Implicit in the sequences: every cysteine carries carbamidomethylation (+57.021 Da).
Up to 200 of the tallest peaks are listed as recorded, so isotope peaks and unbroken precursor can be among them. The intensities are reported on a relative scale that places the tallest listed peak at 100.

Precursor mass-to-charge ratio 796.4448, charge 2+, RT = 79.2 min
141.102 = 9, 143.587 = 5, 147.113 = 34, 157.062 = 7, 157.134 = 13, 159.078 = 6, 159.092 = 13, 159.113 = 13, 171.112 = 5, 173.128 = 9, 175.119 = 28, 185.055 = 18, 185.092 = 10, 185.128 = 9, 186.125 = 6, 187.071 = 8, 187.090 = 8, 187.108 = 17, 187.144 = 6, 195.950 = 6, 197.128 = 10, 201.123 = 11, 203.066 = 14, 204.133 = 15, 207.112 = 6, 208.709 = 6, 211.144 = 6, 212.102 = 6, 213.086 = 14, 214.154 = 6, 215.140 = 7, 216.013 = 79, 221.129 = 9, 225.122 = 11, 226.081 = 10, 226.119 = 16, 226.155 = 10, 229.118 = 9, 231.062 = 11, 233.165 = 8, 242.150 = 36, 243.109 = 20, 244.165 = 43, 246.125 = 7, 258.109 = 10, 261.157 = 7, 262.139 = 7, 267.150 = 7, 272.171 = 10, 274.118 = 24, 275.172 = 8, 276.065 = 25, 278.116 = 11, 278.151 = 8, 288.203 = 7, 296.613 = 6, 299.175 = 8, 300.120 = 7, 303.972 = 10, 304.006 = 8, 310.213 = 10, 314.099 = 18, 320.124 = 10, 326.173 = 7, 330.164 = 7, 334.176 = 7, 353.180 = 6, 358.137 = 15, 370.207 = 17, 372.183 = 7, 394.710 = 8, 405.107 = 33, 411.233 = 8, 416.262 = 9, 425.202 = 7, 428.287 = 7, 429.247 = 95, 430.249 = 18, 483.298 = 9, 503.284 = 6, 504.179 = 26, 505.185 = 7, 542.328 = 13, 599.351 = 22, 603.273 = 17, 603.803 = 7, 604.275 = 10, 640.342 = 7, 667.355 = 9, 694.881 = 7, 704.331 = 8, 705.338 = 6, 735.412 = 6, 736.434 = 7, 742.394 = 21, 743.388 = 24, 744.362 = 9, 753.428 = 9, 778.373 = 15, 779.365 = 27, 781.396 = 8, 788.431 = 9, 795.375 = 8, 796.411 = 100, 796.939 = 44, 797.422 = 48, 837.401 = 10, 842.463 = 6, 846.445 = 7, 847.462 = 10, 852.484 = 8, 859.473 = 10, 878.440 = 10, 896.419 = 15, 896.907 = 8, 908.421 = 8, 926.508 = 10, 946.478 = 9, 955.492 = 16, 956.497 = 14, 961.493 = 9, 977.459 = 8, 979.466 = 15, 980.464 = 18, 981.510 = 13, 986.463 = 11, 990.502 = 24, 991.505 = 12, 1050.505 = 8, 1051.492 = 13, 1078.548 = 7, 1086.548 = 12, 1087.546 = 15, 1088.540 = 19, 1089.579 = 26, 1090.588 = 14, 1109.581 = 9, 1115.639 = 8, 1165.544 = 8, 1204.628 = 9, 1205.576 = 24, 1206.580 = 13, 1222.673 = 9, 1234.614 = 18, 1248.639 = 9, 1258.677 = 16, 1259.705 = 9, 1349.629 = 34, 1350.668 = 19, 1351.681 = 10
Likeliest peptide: IQQLQEVLHDLQK
Assignment confidence: fairly confident
PTMs: none
Elemental formula: C70H118N20O22
Calculated mass: 1590.8730 Da
Precursor error: +1.3 ppm
From protein: Retinoic acid induced 14 (RAI14, F1N0H4)
Protein positions: 476-488
Stretches of unproven order: I1-Q2, Q5-E6
Ion assignments:
| m/z | ion |
|---|---|
| 147.11 | y1 |
| 214.15 | a2 |
| 225.12 | b2-NH3 |
| 242.15 | b2 |
| 275.17 | y2 |
| 353.18 | b3-NH3 |
| 370.21 | b3 |
| 483.30 | b4 |
| 503.28 | y4 |
| 640.34 | y5 |
| 667.36 | y11-NH3^2+ |
| 735.41 | y6-H2O |
| 753.43 | y6 |
| 852.48 | y7 |
| 1109.58 | y9 |
| 1204.63 | b10 |
| 1222.67 | y10 |

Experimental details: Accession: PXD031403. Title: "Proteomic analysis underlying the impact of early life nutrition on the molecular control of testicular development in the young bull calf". organism=Bos taurus. Enzyme: trypsin. Instrument used: Q Exactive. Fragmentation used: HCD.